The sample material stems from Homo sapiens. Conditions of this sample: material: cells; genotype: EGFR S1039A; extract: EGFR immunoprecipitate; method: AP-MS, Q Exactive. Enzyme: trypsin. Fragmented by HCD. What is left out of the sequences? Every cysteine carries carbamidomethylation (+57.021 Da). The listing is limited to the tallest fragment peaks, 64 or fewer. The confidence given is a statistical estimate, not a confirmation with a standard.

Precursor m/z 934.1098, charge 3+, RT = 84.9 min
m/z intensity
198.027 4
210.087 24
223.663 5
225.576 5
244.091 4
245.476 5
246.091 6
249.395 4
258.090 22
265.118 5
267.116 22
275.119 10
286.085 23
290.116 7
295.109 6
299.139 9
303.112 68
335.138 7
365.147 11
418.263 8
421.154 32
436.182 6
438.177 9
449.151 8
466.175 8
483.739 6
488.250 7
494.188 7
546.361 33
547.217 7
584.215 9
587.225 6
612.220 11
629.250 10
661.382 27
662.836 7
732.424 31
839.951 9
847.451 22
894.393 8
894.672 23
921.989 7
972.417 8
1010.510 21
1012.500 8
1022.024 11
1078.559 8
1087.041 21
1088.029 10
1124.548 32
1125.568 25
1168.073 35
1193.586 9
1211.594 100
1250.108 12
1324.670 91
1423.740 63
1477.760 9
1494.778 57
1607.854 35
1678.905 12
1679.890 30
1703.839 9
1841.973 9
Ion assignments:
- 244.091: internal EN
- 246.091: internal NM
- 267.116: internal MY-CO
- 275.119: a3
- 286.085: b3-NH3
- 295.109: internal MY
- 303.112: b3
- 365.147: internal NSY
- 418.263: y4
- 436.182: internal NSYA
- 438.177: a4
- 449.151: b4-NH3
- 466.175: b4
- 494.188: internal YENS
- 546.361: y5
- 612.220: b5-NH3
- 629.250: b5
- 661.382: y6
- 662.836: y12^2
- 732.424: y7
- 839.951: y16^2
- 847.451: y8
- 1010.510: y9
- 1022.024: y19^2
- 1124.548: y10
- 1168.073: y21^2
- 1193.586: y11-H2O
- 1211.594: y11
- 1324.670: y12
- 1423.740: y13
- 1477.760: y14-NH3
- 1494.778: y14
- 1607.854: y15
- 1678.905: y16
- 1841.973: y17
Peptide candidates:
1) GNMYYENSYALAVLSNYDAN(deam)KTGLK - 0.99
Modified residues: deamidation on N20 | Elemental formula: C124H186N30O42S | Mass error: +0.5 ppm | Explained intensity: 71% | Bond coverage: 18 of 24 | Observed mass: 2799.308 Da | Order not shown by the fragments: G1-M3, N7-S8, T22-K25